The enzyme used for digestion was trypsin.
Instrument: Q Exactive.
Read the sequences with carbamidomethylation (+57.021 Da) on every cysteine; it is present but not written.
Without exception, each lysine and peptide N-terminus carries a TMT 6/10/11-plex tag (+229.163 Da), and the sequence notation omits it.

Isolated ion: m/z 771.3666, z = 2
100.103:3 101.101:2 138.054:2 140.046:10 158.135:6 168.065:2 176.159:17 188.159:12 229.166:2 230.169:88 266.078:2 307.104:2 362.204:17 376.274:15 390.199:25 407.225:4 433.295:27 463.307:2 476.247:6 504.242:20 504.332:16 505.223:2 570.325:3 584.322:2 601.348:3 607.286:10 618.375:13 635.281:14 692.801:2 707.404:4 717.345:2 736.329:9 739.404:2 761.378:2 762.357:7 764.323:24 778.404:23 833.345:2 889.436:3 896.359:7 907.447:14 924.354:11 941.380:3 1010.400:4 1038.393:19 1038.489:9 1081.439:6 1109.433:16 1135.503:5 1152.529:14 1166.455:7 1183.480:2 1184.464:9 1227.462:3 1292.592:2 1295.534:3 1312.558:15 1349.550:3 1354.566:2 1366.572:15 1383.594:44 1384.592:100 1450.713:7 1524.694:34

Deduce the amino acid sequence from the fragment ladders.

Precursor at m/z 771.3666 and 2+, hence neutral mass 1540.719 Da.

y series, C-terminal residue first, counted from water plus a proton (19.018):
y1 376.274: +357.256 = K(+229.16)
y2 433.295: +57.021 = G
y3 504.332: +71.037 = A
y4 618.375: +114.043 = N
y5 778.404: +160.029 = C(+57.02)
y6 907.447: +129.043 = E
y7 1038.489: +131.042 = M
y8 1152.529: +114.040 = N
Spacing between the final y ion and MH+: 389.20 = C(+57.02) with the terminal +229.16

Beginning at a proton (1.007), read the b ions from the N-terminus:
b1 390.199: +389.192 = C(+57.02) with the terminal +229.16
b2 504.242: +114.043 = N
b3 635.281: +131.039 = M
b4 764.323: +129.042 = E
b5 924.354: +160.031 = C(+57.02)
b6 1038.393: +114.039 = N
b7 1109.433: +71.040 = A
b8 1166.455: +57.022 = G
Gap between the last b ion and the whole peptide (MH+, less water): 357.26 = K(+229.16)

CNMECNAGK, calculated mass 1540.720 Da, is the peptide that was matched.

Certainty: 0.99
Fragment annotation: cleaved tag = 230.169 | a1 = 362.204 | y1 = 376.274 | b1 = 390.199 | y2 = 433.295 | a2 = 476.247 | b2 = 504.242 | y3 = 504.332 | y4-NH3 = 601.348 | a3 = 607.286 | y4 = 618.375 | b3 = 635.281 | a4 = 736.329 | y5-NH3 = 761.378 | parent-H2O^2+ = 762.357 | b4 = 764.323 | y5 = 778.404 | y6-H2O = 889.436 | a5 = 896.359 | y6 = 907.447 | b5 = 924.354 | a6 = 1010.400 | b6 = 1038.393 | y7 = 1038.489 | a7 = 1081.439 | b7 = 1109.433 | y8-NH3 = 1135.503 | y8 = 1152.529 | b8 = 1166.455